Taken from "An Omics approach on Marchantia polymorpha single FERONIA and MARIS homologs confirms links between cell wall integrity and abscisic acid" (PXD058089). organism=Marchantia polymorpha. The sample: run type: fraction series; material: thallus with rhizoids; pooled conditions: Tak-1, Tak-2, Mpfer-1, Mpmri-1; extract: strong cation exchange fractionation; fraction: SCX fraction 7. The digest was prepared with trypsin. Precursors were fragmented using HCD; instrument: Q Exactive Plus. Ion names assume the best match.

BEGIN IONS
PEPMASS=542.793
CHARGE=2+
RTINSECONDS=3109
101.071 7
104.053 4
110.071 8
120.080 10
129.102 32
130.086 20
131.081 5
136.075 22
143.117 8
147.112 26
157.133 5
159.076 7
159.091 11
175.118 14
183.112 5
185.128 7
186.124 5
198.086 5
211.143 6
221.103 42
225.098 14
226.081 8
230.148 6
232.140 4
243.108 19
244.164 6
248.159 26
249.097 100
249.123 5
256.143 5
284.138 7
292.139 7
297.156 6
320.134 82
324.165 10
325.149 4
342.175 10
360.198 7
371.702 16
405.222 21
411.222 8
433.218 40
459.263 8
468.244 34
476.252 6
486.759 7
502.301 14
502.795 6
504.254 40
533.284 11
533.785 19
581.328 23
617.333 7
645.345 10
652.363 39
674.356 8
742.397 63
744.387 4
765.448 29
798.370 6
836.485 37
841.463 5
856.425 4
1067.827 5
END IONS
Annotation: 249.10 [b(2)], 320.13 [b(3)], 221.10 [a(2)], 504.25 [b(5)], 433.22 [b(4)], 652.36 [y(6)], 836.49 [y(8)], 468.24 [y(4)], 129.10 [y(1)-H2O], 765.45 [y(7)], 147.11 [y(1)], 248.16 [y(2)], 581.33 [y(5)], 136.08 [immonium Y], 405.22 [a(4)], 130.09 [y(1)-NH3], 533.79 [parent-H2O^2], 674.36 [b(7)], 110.07 [immonium H], 411.22 [y(3)], 292.14 [a(3)], 101.07 [immonium Q], 185.13 [internal-AL], 617.33 [b(6)], 230.15 [y(2)-H2O], 157.13 [internal-AL-CO]
Sequences that fit:
1) (pyro)-QHALAIGYTK | 0.99
Molecular formula: C50H77N13O14
Calculated mass: 1083.5713 Da
Intensity explained: 67%
Backbone bonds with an ion: 8 of 9
Species: Marchantia polymorpha
Likely interfering peptide: QNVPWVQGR (2+, m/z 542.29): 175.12 [y(1)], 232.14 [y(2)], 243.11 [b(2)], 342.18 [b(3)], 360.20 [y(3)], 459.26 [y(4)], 645.35 [y(5)], 742.40 [y(6)], 841.46 [y(7)]